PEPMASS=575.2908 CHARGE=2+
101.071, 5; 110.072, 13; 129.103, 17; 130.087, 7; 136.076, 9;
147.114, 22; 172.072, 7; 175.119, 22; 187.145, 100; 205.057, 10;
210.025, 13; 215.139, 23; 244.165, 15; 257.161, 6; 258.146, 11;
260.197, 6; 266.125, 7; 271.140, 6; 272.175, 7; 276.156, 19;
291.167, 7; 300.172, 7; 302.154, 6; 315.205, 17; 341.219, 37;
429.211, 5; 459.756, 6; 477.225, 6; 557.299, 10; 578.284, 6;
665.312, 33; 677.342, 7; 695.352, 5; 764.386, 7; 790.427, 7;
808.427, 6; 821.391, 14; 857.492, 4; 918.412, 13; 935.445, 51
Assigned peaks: y_1 +K 147.114 | y_3 +SG 291.167 | y_5 +AD 477.225 | y_6 +T 578.284 | y_7 +S 665.312 | y_8 +V 764.386 | y_9 +G 821.391 | y_10 +N 935.445 | b_2 +TI 215.139 | y_1-H2O 129.103 | y_1-NH3 130.087 | y_10-NH3 918.412 | a_2 187.145 | NG internal 172.072 | NGV internal 271.140
Proposed sequence: TINGVSTADSGK
Probability correct: 99%
Mods: none
Precursor mass error: -0.2 ppm
Backbone bonds with an ion: 8 of 11
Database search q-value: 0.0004
From protein: Myomesin-1 (MYOM1, P52179)
Organism: Homo sapiens
Neutral mass: 1148.567 Da

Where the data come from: organism=Homo sapiens. Conditions of this sample: run type: pooled QC; method: Q Exactive HF-X, label-free data-dependent acquisition, unfractionated. The digestion used trypsin. Fragment ions were generated by HCD.